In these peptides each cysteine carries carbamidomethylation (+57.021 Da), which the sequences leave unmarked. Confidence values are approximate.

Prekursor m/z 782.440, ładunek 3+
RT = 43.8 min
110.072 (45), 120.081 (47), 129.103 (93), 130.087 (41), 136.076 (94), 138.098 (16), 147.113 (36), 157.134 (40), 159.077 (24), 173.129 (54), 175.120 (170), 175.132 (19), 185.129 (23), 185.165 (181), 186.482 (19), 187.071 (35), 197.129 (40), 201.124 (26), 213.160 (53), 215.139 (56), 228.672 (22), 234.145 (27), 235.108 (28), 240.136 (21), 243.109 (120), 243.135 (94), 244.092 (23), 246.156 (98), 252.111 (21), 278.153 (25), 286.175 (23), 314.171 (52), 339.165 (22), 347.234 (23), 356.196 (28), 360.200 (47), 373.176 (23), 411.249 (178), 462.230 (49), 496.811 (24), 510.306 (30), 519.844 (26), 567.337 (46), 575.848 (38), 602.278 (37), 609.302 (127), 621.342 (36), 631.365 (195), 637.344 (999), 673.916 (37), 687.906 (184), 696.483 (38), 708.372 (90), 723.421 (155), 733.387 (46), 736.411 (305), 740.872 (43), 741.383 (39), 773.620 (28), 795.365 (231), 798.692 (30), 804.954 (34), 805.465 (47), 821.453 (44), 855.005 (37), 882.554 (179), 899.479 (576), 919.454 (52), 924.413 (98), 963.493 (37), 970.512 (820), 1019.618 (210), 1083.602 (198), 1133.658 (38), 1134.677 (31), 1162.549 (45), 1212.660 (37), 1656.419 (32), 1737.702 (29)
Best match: LVTLRLWHNQIAYVPEHVR picked at isotope +1, probability 0.90
Mods: none; Intensity explained: 71%; Bond coverage: 12 of 18; Protein: Volume-regulated anion channel subunit LRRC8E (LRRC8E, Q6NSJ5); Protein positions: 632-650; Order not shown by the fragments: L1-V2, T3-L6, P15-E16, H17-V18
Peak annotations: {"y1+": 175.120, "y3+": 411.249, "y5+": 637.344, "y6+": 736.411, "y7+": 899.479, "y8+": 970.512, "y9+": 1083.602, "b2+": 213.160, "b6+": 696.483, "b7+": 882.554, "b8+": 1019.618, "b8++": 510.306, "b9+": 1133.658, "b9++": 567.337, "b10++": 631.365, "b11++": 687.906, "b12++": 723.421, "b13++": 804.954, "y6-NH3++": 360.200, "a2+": 185.165, "int IA-CO": 157.134, "int VT-CO": 173.129, "int IA": 185.129, "int VP": 197.129, "int VT": 201.124, "int TL": 215.139, "int AY": 235.108, "int NQ": 243.109, "int HN": 252.111, "int NQI": 356.196, "imm(H)": 110.072, "imm(Y)": 136.076}

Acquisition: This one is from Homo sapiens. Digestion protease: trypsin. For these spectra the fragmentation method was HCD.